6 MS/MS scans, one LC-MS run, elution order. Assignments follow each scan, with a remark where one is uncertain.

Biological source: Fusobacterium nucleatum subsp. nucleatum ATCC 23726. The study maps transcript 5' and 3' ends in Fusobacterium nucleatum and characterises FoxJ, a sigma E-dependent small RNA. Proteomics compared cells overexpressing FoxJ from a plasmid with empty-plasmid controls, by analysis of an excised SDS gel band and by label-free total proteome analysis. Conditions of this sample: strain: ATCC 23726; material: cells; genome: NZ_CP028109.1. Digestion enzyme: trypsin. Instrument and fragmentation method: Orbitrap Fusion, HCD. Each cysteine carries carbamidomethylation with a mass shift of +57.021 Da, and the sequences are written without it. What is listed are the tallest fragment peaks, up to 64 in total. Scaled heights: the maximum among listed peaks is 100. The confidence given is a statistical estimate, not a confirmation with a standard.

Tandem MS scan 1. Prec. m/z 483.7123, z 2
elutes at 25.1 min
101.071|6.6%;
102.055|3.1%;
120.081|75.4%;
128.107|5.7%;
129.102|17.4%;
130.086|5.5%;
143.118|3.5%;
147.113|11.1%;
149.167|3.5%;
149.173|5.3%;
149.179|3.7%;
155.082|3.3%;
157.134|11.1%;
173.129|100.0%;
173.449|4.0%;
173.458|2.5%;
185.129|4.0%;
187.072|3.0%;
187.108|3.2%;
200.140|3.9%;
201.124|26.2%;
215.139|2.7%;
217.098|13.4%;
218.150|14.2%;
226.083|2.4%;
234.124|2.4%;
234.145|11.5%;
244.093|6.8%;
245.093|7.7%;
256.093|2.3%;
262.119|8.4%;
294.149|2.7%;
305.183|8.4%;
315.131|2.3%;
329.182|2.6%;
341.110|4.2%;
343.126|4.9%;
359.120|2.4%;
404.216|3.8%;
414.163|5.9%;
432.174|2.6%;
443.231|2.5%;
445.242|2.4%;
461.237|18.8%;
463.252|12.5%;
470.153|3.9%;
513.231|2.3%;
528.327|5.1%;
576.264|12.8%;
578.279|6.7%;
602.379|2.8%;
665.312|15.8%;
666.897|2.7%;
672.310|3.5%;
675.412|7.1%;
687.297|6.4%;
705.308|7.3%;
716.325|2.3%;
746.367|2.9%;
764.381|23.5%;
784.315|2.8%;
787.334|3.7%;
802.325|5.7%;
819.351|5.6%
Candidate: FNEN[+0.9840]GGEAK
Confidence: 99%
Mods: deamidation on N4
Cleavages seen: 7 of 8
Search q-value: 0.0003
Peaks accounted for: [(102.055, "imm. E"), (120.081, "imm. F"), (129.102, "y1-H2O"), (130.086, "y1-NH3"), (147.113, "y1"), (200.140, "y2-H2O"), (201.124, "y2-NH3"), (218.150, "y2"), (226.083, "int GGE-H2O"), (234.124, "a2"), (244.093, "int GGE"), (245.093, "b2-NH3"), (262.119, "b2"), (315.131, "int GGEA"), (329.182, "y3-H2O"), (341.110, "int NEN[+0.9840]-H2O"), (359.120, "int NEN[+0.9840]"), (404.216, "y4"), (461.237, "y5"), (576.264, "y6"), (687.297, "y7-H2O"), (705.308, "y7"), (802.325, "y8-NH3"), (819.351, "y8")]

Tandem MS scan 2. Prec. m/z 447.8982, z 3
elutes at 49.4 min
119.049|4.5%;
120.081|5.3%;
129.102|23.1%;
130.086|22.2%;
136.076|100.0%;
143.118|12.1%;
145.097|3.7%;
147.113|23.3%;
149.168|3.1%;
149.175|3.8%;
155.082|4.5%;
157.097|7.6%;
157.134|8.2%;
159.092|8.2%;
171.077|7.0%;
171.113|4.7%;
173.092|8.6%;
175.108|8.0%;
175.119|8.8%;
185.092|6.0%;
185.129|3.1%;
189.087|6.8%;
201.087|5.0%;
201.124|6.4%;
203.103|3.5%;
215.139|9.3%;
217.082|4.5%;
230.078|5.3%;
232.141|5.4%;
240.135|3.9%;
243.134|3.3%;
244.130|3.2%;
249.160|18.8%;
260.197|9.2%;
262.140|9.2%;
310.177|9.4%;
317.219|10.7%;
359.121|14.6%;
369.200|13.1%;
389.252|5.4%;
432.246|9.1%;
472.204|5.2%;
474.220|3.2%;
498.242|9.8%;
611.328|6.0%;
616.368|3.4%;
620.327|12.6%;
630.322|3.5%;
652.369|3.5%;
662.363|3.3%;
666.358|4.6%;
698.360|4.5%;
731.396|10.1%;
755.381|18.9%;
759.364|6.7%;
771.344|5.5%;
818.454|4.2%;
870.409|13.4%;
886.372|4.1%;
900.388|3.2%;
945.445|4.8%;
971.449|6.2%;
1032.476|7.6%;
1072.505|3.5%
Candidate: VGITTN[+0.9840]GSLEHGR
Confidence: 99%
Mods: deamidation on N6
Cleavages seen: 11 of 12
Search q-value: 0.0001
Peaks accounted for: [(129.102, "a2"), (157.097, "b2"), (175.119, "y1"), (232.141, "y2"), (369.200, "y3"), (498.242, "y4"), (611.328, "y5"), (698.360, "y6"), (755.381, "y7"), (870.409, "y8"), (971.449, "y9"), (1072.505, "y10")]

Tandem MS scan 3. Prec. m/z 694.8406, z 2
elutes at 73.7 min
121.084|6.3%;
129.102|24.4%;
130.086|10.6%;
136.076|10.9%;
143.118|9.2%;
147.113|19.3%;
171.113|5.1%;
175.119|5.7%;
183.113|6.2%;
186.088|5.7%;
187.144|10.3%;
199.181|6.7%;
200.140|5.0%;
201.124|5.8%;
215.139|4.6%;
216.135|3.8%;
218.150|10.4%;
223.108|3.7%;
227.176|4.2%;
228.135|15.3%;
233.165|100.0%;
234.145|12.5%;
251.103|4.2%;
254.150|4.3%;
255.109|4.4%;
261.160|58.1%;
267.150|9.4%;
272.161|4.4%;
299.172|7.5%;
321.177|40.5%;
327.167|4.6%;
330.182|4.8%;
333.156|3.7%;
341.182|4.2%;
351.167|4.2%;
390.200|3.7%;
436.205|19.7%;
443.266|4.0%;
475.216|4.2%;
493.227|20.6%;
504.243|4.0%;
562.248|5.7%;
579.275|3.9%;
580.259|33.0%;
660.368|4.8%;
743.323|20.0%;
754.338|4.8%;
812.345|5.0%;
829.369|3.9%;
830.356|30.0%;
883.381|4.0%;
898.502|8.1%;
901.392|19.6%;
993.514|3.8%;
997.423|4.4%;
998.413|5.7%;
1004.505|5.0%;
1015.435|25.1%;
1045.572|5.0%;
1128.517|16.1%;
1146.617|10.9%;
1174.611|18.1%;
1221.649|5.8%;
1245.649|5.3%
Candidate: FLLNASYSGN[+0.9840]SSK
Confidence: 99%
Mods: deamidation on N10
Cleavages seen: 11 of 12
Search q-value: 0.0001
Peaks accounted for: [(129.102, "y1-H2O"), (130.086, "y1-NH3"), (136.076, "imm. Y"), (147.113, "y1"), (186.088, "int NA"), (199.181, "int LL-CO"), (200.140, "int LN-CO"), (216.135, "y2-H2O"), (223.108, "int SY-CO"), (227.176, "int LL"), (228.135, "int LN"), (233.165, "a2"), (234.145, "y2"), (251.103, "int SY"), (261.160, "b2"), (299.172, "int LNA"), (321.177, "y3"), (436.205, "y4"), (475.216, "y5-H2O"), (493.227, "y5"), (562.248, "y6-H2O"), (580.259, "y6"), (743.323, "y7"), (812.345, "y8-H2O"), (830.356, "y8"), (883.381, "y9-H2O"), (901.392, "y9"), (997.423, "y10-H2O"), (998.413, "y10-NH3"), (1015.435, "y10"), (1128.517, "y11")]

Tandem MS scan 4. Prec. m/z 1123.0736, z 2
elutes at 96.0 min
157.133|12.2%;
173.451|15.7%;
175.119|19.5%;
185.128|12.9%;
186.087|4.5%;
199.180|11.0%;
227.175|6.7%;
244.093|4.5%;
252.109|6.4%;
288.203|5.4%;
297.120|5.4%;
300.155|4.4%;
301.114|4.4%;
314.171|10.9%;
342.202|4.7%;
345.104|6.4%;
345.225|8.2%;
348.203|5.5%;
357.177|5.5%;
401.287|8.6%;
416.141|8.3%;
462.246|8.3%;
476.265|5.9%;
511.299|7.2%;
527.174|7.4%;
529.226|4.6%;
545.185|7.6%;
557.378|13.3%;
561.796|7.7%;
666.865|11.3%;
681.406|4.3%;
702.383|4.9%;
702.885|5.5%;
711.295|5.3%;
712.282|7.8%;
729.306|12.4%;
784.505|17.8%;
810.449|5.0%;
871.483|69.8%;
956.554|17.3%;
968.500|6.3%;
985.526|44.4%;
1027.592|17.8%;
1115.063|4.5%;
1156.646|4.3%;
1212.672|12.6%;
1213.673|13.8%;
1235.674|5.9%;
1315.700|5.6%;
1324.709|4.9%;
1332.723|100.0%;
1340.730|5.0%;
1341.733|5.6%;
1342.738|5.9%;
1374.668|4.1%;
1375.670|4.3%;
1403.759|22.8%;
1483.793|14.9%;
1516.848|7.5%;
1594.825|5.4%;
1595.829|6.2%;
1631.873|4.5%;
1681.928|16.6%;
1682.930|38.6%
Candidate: AIEAN[+0.9840]NDLAPLHNPANLMGIR
Confidence: 50%
Alternatives: AIEANN[+0.9840]DLAPLHNPANLMGIR (confidence 45%)
Peaks accounted for, assuming the first: [(157.133, "a2"), (175.119, "y1"), (185.128, "b2"), (186.087, "int AN"), (252.109, "int HN"), (288.203, "y2"), (300.155, "int DLA"), (301.114, "int AN[+0.9840]N"), (314.171, "b3"), (345.104, "int N[+0.9840]ND"), (345.225, "y3"), (348.203, "int PLH"), (416.141, "int AN[+0.9840]ND"), (462.246, "int PLHN"), (476.265, "y4"), (561.796, "y10(2+)"), (666.865, "y12(2+)"), (702.383, "y13(2+)"), (702.885, "y13(2+) M+1"), (711.295, "b7-H2O"), (712.282, "b7-NH3"), (729.306, "b7"), (871.483, "y8"), (968.500, "y9-NH3"), (985.526, "y9"), (1235.674, "y11"), (1315.700, "y12-NH3"), (1332.723, "y12"), (1374.668, "b13"), (1375.670, "b13 M+1"), (1403.759, "y13"), (1516.848, "y14"), (1631.873, "y15")]

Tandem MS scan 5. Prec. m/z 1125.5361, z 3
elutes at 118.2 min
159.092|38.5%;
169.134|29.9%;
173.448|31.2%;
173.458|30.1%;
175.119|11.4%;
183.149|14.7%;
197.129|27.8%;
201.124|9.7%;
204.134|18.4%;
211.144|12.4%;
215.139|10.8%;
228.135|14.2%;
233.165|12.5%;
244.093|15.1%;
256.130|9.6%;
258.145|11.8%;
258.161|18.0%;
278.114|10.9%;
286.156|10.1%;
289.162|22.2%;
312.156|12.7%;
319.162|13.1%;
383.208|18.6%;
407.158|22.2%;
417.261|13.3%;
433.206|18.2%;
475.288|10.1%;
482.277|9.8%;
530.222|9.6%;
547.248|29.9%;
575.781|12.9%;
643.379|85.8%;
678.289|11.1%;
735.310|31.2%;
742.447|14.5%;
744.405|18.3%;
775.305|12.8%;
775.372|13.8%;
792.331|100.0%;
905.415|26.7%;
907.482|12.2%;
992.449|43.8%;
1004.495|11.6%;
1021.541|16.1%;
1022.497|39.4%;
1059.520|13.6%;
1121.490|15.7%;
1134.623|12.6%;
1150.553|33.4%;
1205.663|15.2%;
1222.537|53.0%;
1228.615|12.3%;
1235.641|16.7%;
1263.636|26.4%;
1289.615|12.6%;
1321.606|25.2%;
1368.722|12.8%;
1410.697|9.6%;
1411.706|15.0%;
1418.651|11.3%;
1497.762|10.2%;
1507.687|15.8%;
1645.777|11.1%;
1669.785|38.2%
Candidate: FLRTPEYDQLFSGDPVWVTESIGGMNNDGK isolated at M+2
Confidence: 99%
Mods: none
Cleavages seen: 20 of 29
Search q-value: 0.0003
Peaks accounted for: [(159.092, "imm. W"), (169.134, "int PV-CO"), (197.129, "int PV"), (201.124, "int VT"), (204.134, "y2"), (228.135, "int IGG"), (233.165, "a2"), (244.093, "int DQ"), (258.145, "int SIG"), (258.161, "int VW-CO"), (286.156, "int VW"), (312.156, "int DPV"), (319.162, "y3"), (383.208, "int PVW"), (407.158, "int YDQ"), (417.261, "b3"), (433.206, "y4"), (482.277, "int PVWV"), (530.222, "y5-NH3"), (547.248, "y5"), (575.781, "b9(2+)"), (678.289, "y6"), (735.310, "y7"), (744.405, "b6"), (775.305, "y8-NH3"), (792.331, "y8"), (905.415, "y9"), (992.449, "y10"), (1022.497, "b8"), (1121.490, "y11"), (1150.553, "b9"), (1222.537, "y12"), (1235.641, "a10"), (1263.636, "b10"), (1321.606, "y13"), (1410.697, "b11"), (1411.706, "b11 M+1"), (1507.687, "y14"), (1669.785, "b14")]

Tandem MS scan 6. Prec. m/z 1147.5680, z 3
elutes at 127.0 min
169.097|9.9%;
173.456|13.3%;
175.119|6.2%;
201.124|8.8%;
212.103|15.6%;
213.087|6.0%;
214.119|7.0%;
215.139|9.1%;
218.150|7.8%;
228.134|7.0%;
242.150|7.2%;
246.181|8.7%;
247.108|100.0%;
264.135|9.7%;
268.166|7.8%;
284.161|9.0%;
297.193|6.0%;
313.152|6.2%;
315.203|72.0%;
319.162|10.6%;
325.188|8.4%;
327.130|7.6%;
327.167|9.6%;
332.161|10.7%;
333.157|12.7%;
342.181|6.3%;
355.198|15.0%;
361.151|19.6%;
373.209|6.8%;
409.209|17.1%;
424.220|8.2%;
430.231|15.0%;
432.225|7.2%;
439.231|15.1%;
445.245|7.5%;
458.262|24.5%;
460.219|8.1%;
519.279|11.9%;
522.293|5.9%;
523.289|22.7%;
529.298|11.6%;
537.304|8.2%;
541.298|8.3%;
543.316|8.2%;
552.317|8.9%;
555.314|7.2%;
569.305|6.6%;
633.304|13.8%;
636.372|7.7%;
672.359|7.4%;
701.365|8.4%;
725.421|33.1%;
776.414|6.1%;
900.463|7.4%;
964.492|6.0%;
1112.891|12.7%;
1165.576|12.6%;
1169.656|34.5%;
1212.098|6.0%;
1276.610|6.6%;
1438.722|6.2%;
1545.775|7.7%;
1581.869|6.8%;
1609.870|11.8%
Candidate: LINNM[+15.9949]NVTVGVDAIGAYVDGNDLTSTGTVTVGDK isolated at M+1
Confidence: 35%
Alternatives: LINNM[+15.9949]N[+0.9840]VTVGVDAIGAYVDGNDLTSTGTVTVGDK (confidence 5%); LINNM[+15.9949]NVTVGVDAIGAYVDGN[+0.9840]DLTSTGTVTVGDK (confidence 5%); LIN[+0.9840]NM[+15.9949]NVTVGVDAIGAYVDGNDLTSTGTVTVGDK (confidence 5%)
Peaks accounted for, assuming the first: [(319.162, "y3"), (430.231, "y9-H2O(2+)"), (439.231, "y9(2+)"), (519.279, "y5"), (776.414, "y8"), (964.492, "y10"), (1276.610, "y13-NH3")]